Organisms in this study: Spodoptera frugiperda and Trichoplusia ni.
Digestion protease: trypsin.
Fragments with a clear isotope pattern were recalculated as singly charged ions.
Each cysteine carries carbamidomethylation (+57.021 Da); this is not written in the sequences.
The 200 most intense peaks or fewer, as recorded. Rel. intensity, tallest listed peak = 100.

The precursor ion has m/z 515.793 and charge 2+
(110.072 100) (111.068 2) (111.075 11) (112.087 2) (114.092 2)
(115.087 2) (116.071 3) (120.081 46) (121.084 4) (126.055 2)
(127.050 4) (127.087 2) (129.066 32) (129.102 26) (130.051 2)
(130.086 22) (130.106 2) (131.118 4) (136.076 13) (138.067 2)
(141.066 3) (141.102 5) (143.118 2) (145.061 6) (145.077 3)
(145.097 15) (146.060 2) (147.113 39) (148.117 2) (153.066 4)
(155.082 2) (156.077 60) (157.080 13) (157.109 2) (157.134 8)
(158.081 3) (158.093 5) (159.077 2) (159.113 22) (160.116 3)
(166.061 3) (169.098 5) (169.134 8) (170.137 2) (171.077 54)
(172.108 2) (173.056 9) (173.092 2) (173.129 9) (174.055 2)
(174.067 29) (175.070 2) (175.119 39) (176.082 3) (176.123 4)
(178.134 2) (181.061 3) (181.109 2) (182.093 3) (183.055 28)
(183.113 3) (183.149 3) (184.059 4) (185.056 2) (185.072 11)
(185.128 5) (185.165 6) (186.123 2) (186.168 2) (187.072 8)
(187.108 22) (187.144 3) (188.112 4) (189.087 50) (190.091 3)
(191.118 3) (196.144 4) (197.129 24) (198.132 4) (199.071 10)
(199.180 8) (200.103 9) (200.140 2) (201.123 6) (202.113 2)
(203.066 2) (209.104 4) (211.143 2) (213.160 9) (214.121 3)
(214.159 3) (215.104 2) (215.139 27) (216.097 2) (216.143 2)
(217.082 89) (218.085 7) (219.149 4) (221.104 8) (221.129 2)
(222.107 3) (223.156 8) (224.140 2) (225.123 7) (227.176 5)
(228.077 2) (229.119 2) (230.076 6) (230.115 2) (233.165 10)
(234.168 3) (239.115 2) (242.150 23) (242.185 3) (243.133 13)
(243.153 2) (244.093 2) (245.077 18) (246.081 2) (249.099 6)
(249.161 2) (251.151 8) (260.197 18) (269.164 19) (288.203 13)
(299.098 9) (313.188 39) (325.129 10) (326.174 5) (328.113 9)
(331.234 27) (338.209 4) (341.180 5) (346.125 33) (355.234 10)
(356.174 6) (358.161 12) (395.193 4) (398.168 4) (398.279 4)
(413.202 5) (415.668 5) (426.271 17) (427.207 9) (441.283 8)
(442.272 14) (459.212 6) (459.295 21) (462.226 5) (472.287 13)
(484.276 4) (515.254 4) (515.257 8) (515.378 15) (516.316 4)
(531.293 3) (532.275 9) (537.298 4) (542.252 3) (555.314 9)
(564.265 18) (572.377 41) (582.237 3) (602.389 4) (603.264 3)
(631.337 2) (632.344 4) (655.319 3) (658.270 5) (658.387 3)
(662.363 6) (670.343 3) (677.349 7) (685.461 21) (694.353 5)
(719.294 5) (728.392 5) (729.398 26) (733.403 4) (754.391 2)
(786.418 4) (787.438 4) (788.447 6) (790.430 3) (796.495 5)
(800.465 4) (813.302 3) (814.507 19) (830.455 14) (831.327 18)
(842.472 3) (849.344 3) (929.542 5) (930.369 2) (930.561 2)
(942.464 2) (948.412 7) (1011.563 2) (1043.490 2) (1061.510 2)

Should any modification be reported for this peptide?
No, none to report.

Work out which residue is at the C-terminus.
K (lysine).

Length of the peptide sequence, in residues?
Residue count: 9.

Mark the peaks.
147.113 [y1 +K], 260.197 [y2 +I], 331.234 [y3 +A], 459.295 [y4 +Q], 572.377 [y5 +I], 685.461 [y6 +I], 814.507 [y7 +E], 217.082 [b2 +TD], 346.125 [b3 +E], 459.212 [b4 +I], 129.102 [y1-H2O], 130.086 [y1-NH3], 242.185 [y2-H2O], 441.283 [y4-H2O], 796.495 [y7-H2O], 199.071 [b2-H2O], 328.113 [b3-H2O], 189.087 [a2], 313.188 [internal IQA], 355.234 [internal IIQ], 358.161 [internal DEI], 426.271 [internal IIQA], 484.276 [internal EIIQ], 130.106 [y1-H2O iso1], 148.117 [y1 iso1], 190.091 [a2 iso1], 218.085 [b2 iso1]

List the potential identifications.
TDEIIQAIK
Est. probability: 99%
Lower-ranked matches: none in contention